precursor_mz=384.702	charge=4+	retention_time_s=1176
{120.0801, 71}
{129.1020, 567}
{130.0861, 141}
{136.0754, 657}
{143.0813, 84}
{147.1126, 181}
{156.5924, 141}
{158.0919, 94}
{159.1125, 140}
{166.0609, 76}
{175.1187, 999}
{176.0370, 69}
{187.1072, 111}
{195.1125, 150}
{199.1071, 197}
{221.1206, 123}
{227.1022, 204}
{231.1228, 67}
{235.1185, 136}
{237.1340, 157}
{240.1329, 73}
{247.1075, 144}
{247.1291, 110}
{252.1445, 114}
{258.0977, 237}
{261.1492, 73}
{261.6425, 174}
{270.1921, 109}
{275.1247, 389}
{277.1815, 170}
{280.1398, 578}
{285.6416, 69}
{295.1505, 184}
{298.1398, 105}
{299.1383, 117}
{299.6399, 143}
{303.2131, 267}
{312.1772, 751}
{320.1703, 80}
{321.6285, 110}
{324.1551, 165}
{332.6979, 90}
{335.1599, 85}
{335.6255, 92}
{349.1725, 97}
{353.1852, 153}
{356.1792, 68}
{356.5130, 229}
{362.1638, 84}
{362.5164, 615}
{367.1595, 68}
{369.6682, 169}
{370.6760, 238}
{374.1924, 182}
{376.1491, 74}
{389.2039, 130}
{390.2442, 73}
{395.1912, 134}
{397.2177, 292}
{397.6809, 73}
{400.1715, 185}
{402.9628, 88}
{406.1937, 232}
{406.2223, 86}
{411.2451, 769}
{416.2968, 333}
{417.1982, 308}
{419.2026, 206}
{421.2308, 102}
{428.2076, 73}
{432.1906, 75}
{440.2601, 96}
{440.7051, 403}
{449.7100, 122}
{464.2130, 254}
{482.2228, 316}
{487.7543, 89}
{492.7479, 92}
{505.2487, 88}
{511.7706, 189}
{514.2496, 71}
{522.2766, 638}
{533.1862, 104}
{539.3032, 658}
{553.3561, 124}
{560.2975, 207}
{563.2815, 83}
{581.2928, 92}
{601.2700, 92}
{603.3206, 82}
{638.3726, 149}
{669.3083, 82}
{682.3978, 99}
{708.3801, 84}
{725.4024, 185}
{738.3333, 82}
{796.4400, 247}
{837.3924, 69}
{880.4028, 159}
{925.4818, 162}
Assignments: 143.0813: b1, 156.5924: y2++, 158.0919: y1-NH3, 159.1125: internal-SV-CO, 175.1187: y1, 187.1072: internal-SV, 195.1125: internal-PP, 199.1071: internal-PE-CO, 227.1022: internal-PE, 235.1185: internal-HP, 237.1340: internal-VH, 247.1291: internal-HH-CO, 252.1445: a2, 261.6425: y4-NH3++, 275.1247: internal-HH, 280.1398: b2, 295.1505: y2-NH3, 298.1398: internal-PEA, 312.1772: y2, 324.1551: internal-PPE, 370.6760: b6++, 389.2039: a3, 395.1912: internal-PPEA, 406.1937: b7++, 411.2451: y3, 417.1982: b3, 440.7051: b8-H2O++, 449.7100: b8++, 482.2228: internal-PPEAS, 511.7706: y9++, 514.2496: b4, 522.2766: y4-NH3, 539.3032: y4, 560.2975: y10++, 581.2928: internal-PPEASV, 638.3726: y5, 708.3801: y6-NH3, 725.4024: y6, 796.4400: y7, 880.4028: b8-H2O, 925.4818: y8
Ranking:
* [Carbamyl]-VHHPPEASVQVHR, probability 99%
Formula: C66H102N24O19; Theoretical neutral mass: 1534.7753 Da; Matched intensity: 55%; Backbone bonds with an ion: 12 of 12; From protein: Latent-transforming growth factor beta-binding protein 3 (LTBP3, Q9NS15); Observed mass: 1534.779 Da

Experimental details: Taxon: Homo sapiens. Sample conditions: clinical group: histologically normal; time: fetal; material: testis; extract: basic reversed-phase peptide fractionation; method: basic reversed-phase fractionation, LTQ Orbitrap Elite; fraction: 28. Proteolysis: trypsin. The spectra were recorded with HCD fragmentation.